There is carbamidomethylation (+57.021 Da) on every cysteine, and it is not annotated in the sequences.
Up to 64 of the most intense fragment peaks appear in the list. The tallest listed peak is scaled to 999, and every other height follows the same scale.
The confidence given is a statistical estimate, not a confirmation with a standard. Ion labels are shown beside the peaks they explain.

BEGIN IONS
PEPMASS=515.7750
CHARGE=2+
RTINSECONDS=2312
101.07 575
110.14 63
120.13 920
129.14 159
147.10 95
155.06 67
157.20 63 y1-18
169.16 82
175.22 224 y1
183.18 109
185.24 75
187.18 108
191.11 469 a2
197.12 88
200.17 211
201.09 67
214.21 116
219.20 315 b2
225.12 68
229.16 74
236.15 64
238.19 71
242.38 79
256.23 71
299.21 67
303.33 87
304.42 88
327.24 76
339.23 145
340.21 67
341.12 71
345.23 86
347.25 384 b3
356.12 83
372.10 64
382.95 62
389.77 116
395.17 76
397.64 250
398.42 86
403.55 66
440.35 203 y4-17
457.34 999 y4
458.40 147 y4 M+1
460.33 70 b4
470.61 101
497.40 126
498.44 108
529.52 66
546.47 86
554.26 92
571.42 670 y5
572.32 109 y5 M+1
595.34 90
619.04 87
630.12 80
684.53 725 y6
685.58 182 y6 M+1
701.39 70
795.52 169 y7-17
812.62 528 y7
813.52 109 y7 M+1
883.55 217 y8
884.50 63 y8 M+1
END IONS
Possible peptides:
#1 FAQLNPNAR | high
Monoisotopic mass: 1029.5356 Da | Precursor mass error: -0.1 ppm | Share of listed intensity explained: 50% | Cleavages seen: 6 of 8 | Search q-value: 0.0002 | Species: Deinococcus radiodurans | Observed mass: 1029.535 Da

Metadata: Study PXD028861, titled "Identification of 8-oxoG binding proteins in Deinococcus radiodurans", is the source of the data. Taxonomy: Deinococcus radiodurans R1 = ATCC 13939 = DSM 20539. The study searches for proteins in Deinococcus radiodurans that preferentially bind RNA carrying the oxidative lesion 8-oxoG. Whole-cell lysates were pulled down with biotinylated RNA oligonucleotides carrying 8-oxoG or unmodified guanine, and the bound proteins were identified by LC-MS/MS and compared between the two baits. Experimental condition: strain: R1 (ATCC 13939); material: whole-cell lysate; genotype: wild type; treatment: 8-oxoG-modified RNA bait; medium: TGY; time: harvested at OD600 0.8; extract: RNA affinity pull-down eluate. Protease used: trypsin. Note that fragmentation was by HCD. Fragment tolerance: 0.5 m/z.